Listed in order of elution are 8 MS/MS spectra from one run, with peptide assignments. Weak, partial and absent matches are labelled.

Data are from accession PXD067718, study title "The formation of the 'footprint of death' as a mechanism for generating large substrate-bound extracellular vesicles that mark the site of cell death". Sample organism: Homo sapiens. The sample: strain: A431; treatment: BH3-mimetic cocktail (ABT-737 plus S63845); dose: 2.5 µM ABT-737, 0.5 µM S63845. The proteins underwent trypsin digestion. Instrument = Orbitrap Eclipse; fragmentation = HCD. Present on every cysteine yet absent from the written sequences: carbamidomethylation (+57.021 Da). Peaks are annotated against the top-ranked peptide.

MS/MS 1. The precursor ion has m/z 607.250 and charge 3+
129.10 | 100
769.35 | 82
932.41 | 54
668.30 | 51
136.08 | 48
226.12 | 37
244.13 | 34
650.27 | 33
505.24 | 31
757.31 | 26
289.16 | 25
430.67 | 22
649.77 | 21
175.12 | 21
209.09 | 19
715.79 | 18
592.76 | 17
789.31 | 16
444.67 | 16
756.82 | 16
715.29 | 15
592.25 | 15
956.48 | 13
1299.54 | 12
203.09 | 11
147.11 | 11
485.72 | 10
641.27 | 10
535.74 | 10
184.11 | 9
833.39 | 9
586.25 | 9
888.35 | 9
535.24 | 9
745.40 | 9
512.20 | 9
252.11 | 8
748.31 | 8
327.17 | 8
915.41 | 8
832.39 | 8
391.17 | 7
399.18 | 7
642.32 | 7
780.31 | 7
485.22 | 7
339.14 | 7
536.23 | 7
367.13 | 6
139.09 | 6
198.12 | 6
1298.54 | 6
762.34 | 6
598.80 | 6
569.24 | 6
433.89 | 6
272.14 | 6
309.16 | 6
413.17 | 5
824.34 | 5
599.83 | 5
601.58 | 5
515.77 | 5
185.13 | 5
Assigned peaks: y6 (769.35); y7 (932.41); y5 (668.30); immonium Y (136.08); b2-H2O (226.12); b2 (244.13); y11++ isotope (650.27); y4 (505.24); y2 (289.16); y11++ (649.77); y1 (175.12); y12++ isotope (715.79); b8++ (444.67); y12++ (715.29); y10++ (592.25); y11-NH3++ (641.27); y8++ isotope (535.74); y8++ (535.24); GGH internal (252.11); b3-CH4SO (327.17); b3 (391.17); y13-NH3++ (780.31); b7-H2O++ (367.13); y11 (1298.54); y2-NH3 (272.14); prec-NH3+++ (601.58)
ID: DKM(ox)MN(deam)GGHYTYSENR (95%)

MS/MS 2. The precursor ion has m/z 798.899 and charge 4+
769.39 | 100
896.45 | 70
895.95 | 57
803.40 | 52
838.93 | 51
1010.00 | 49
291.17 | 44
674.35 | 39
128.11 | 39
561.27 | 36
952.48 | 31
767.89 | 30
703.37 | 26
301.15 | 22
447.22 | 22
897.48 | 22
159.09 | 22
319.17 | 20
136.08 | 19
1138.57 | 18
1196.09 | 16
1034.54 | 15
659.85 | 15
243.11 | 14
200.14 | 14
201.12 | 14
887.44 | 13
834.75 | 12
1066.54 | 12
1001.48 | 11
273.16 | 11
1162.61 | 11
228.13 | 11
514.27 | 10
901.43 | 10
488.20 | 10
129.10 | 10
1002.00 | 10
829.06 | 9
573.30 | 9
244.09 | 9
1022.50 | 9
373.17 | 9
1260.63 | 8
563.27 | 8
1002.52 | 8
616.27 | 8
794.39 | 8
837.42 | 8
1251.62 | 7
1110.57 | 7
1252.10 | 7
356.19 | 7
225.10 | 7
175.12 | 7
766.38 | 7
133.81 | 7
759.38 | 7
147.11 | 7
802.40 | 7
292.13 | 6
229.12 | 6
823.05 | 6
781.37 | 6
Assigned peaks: y8 (769.39); y18++ isotope (896.45); y18++ (895.95); y16++ (803.40); y17++ (838.93); y20++ (1010.00); a2 (291.17); b5 (674.35); a1 (128.11); b4 (561.27); y19++ (952.48); y15++ (767.89); y14++ (703.37); b2-H2O (301.15); b3 (447.22); y9 (897.48); b2 (319.17); immonium Y (136.08); y23++ (1138.57); y24++ (1196.09); y10 (1034.54); y13++ (659.85); QN internal (243.11); NI-CO internal (200.14); SL internal (201.12); y18-NH3++ (887.44); y21++ (1066.54); y20-NH3++ (1001.48); y11 (1162.61); NI internal (228.13); y5 (514.27); y11-NH3++ (573.30); QD internal (244.09); DGSL internal (373.17); prec-H2O++++ (794.39); y25-NH3++ (1251.62); b23-H2O++ (1252.10); QNI internal (356.19); y1 (175.12); y23+++ (759.38); b6 (802.40); LD internal (229.12)
ID: (ac)-IYQNIQDGSLDLNAAESGVQHKPSAPQGGR (80%)

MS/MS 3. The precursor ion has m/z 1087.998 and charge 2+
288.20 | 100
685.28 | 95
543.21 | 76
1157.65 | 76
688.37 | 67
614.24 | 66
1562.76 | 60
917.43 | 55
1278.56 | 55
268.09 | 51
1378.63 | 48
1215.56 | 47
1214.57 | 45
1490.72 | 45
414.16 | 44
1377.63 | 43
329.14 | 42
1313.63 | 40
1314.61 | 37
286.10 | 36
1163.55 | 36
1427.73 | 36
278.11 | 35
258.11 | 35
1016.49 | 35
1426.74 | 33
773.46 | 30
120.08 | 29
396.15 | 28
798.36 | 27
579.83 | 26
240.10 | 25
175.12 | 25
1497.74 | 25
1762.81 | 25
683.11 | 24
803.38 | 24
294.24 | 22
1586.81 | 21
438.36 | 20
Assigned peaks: y2 (288.20); b6 (685.28); b4 (543.21); y6 (688.37); b5 (614.24); y8 (917.43); y11 (1278.56); b2-H2O (268.09); y12 isotope (1378.63); y11-CH4SO (1214.57); y13 (1490.72); b3 (414.16); y12 (1377.63); QEA internal (329.14); y12-CH4SO (1313.63); b2 (286.10); y10 (1163.55); a2 (258.11); y9 (1016.49); b3-H2O (396.15); b7 (798.36); y1 (175.12); y7 (803.38)
ID: (ac)-DQQEAALVDM(ox)VNDGVEDLR (85%)

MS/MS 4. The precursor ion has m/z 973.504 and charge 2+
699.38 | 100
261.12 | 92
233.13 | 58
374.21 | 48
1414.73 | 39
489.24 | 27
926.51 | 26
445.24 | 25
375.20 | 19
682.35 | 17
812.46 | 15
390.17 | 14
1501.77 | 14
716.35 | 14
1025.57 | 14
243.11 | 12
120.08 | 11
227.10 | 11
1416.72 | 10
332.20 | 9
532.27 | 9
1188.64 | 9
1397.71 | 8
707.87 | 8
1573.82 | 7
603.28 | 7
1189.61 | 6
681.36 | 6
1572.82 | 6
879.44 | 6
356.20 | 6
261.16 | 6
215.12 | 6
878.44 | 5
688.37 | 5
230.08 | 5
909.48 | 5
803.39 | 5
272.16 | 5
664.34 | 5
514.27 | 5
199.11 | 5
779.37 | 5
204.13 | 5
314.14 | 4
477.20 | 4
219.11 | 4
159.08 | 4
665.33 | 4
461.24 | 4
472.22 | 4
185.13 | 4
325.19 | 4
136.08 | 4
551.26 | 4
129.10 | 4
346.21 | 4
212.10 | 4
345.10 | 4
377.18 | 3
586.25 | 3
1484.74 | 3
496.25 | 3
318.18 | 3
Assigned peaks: y7 (699.38); b2 (261.12); a2 (233.13); b3 (374.21); y13 (1414.73); y5 (489.24); y9 (926.51); b4 (445.24); y4 (375.20); y7-NH3 (682.35); y8 (812.46); PEY internal (390.17); y14 (1501.77); y10 (1025.57); b2-H2O (243.11); immonium F (120.08); PE internal (227.10); FLA internal (332.20); b5 (532.27); y11 (1188.64); y13-NH3 (1397.71); y13++ (707.87); y15 isotope (1573.82); PEYVN internal (603.28); y15 (1572.82); b3-H2O (356.20); FL internal (261.16); y9-NH3 (909.48); LAS internal (272.16); b5-H2O (514.27); PE-CO internal (199.11); y2 (204.13); SPE internal (314.14); SPEY internal (477.20); AS internal (159.08); y5-NH3 (472.22); LA internal (185.13); NLP internal (325.19); immonium Y (136.08); y1-H2O (129.10); a3 (346.21); YVN internal (377.18); y14-NH3 (1484.74); PINGN internal (496.25); y3 (318.18)
ID: (ac)-AFLASPEYVNLPINGNGK (85%)

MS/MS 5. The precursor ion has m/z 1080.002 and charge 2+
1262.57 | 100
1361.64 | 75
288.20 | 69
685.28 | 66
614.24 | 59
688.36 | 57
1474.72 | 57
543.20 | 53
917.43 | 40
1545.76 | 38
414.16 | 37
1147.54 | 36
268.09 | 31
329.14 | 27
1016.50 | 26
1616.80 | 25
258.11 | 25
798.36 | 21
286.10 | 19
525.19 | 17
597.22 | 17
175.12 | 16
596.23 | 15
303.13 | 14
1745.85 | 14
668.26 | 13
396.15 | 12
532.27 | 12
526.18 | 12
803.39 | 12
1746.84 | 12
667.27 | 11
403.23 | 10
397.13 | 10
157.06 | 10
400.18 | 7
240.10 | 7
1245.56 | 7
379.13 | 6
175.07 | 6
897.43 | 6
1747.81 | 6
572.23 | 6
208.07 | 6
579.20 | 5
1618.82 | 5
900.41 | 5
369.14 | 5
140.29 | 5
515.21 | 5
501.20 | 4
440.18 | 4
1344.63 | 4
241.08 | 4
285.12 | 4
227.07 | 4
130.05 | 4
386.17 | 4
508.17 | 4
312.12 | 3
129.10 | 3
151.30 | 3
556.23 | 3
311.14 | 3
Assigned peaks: y11 (1262.57); y12 (1361.64); y2 (288.20); b6 (685.28); b5 (614.24); y6 (688.36); y13 (1474.72); b4 (543.20); y8 (917.43); y14 (1545.76); b3 (414.16); y10 (1147.54); b2-H2O (268.09); QEA internal (329.14); y9 (1016.50); y15 (1616.80); a2 (258.11); b7 (798.36); b2 (286.10); b4-H2O (525.19); b5-NH3 (597.22); y1 (175.12); b5-H2O (596.23); b6-NH3 (668.26); b3-H2O (396.15); y4 (532.27); b4-NH3 (526.18); y7 (803.39); b6-H2O (667.27); y3 (403.23); b3-NH3 (397.13); QEAA internal (400.18); b8 (897.43); y8-NH3 (900.41); a4 (515.21); a1 (130.05); a3 (386.17); QEA-H2O internal (311.14)
ID: (ac)-DQQEAALVDMVNDGVEDLR (35%)

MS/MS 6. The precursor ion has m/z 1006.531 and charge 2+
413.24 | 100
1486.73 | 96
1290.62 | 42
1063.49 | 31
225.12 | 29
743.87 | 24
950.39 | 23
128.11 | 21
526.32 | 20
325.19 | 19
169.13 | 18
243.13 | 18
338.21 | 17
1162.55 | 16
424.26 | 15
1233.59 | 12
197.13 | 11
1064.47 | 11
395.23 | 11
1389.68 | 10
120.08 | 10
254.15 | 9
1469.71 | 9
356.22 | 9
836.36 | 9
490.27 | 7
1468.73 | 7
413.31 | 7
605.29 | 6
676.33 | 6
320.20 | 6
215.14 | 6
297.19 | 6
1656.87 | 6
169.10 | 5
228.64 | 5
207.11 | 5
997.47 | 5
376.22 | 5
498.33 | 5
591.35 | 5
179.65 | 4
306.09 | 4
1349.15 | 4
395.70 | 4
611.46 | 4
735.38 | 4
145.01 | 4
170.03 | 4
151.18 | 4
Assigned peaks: b4 (413.24); y15 (1486.73); y13 (1290.62); y10 (1063.49); b2-H2O (225.12); y15++ (743.87); y9 (950.39); a1 (128.11); b5 (526.32); PVGA internal (325.19); PV-CO internal (169.13); b2 (243.13); b3-H2O (338.21); y11 (1162.55); PVGAV internal (424.26); y12 (1233.59); PV internal (197.13); b4-H2O (395.23); y14 (1389.68); PVG internal (254.15); y15-NH3 (1469.71); b3 (356.22); y8 (836.36); y5 (490.27); y15-H2O (1468.73); y6 (605.29); y7 (676.33); a2 (215.14); y17 (1656.87); y4 (376.22); a5 (498.33)
ID: (ac)-ISLGLPVGAVINCADNTGAK (85%)

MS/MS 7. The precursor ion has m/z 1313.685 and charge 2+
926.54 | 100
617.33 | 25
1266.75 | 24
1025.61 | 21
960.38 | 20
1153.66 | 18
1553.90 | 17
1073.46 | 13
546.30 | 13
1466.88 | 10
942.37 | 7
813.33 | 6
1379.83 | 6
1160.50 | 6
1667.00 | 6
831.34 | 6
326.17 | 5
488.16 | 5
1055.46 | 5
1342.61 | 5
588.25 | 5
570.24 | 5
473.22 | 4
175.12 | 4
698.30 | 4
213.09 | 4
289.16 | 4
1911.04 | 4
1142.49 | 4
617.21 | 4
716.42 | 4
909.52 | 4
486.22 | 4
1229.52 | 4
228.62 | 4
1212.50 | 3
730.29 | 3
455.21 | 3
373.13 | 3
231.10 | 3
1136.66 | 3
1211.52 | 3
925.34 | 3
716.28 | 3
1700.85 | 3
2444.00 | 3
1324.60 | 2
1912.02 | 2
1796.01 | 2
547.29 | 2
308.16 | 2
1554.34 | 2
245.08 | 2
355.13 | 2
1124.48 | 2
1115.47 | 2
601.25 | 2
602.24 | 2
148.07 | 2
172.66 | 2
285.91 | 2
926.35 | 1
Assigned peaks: y9 (926.54); y6 (617.33); y12 (1266.75); y10 (1025.61); b8 (960.38); y11 (1153.66); y15 (1553.90); b9 (1073.46); y5 (546.30); y14 (1466.88); b8-H2O (942.37); b7-H2O (813.33); y13 (1379.83); b10 (1160.50); y16 (1667.00); b7 (831.34); b3-H2O (326.17); EDQD internal (488.16); b9-H2O (1055.46); b12-H2O (1342.61); b5 (588.25); b5-H2O (570.24); b4 (473.22); y1 (175.12); b6-H2O (698.30); b2-H2O (213.09); y2 (289.16); y18 (1911.04); b10-H2O (1142.49); y7 (716.42); y9-NH3 (909.52); IEDQ internal (486.22); b11-H2O (1229.52); b4-H2O (455.21); EDQ internal (373.13); b2 (231.10); y11-NH3 (1136.66); y17 (1796.01); ED internal (245.08); EDQ-H2O internal (355.13)
ID: (ac)-TSIEDQDELSSLLQVPLVAGTVNR (75%)

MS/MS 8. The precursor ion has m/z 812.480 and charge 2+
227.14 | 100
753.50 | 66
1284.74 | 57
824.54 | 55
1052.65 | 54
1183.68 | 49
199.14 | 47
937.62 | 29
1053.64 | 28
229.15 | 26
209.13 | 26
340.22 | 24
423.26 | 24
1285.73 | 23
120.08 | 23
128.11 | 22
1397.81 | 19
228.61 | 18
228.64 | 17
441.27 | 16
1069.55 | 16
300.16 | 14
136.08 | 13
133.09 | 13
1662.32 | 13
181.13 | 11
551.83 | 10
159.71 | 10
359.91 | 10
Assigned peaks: b2 (227.14); y7 (753.50); y12 (1284.74); y8 (824.54); y10 (1052.65); y11 (1183.68); a2 (199.14); y9 (937.62); b2-H2O (209.13); b3 (340.22); b4-H2O (423.26); a1 (128.11); y13 (1397.81); b4 (441.27); DLA internal (300.16)
ID: (ac)-LALTMDLAPLLLAAR (85%)